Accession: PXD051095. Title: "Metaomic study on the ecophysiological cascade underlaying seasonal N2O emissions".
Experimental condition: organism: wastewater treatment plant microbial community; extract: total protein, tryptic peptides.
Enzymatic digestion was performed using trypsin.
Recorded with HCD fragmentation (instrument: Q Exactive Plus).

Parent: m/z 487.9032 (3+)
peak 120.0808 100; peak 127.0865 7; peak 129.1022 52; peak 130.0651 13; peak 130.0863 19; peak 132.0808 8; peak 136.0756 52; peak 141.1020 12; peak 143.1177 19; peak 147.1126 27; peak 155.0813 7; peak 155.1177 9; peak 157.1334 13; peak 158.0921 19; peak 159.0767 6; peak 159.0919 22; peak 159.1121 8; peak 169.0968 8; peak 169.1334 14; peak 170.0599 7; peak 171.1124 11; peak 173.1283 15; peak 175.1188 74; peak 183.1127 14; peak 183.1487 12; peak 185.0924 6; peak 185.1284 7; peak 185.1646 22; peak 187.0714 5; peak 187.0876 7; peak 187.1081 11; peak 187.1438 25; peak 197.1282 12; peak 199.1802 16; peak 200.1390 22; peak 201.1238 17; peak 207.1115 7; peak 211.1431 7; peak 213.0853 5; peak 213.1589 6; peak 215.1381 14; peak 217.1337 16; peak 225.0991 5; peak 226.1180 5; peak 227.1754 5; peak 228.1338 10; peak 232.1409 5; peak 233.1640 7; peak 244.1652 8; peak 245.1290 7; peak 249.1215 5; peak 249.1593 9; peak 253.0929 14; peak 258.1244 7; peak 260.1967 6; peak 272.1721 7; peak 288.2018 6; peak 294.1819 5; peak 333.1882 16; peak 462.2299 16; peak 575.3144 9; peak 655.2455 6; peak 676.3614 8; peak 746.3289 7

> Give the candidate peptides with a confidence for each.
DHGESFLTLETGR (confidence 0.99)

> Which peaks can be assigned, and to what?
120.0808 = imm(F) | 158.0921 = y1-NH3 | 175.1188 = y1 | 225.0991 = a2 | 232.1409 = y2 | 253.0929 = b2 | 333.1882 = y3 | 462.2299 = y4 | 575.3144 = y5 | 655.2455 = b6-H2O | 676.3614 = y6

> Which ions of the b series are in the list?
b2.

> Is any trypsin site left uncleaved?
The peptide contains none.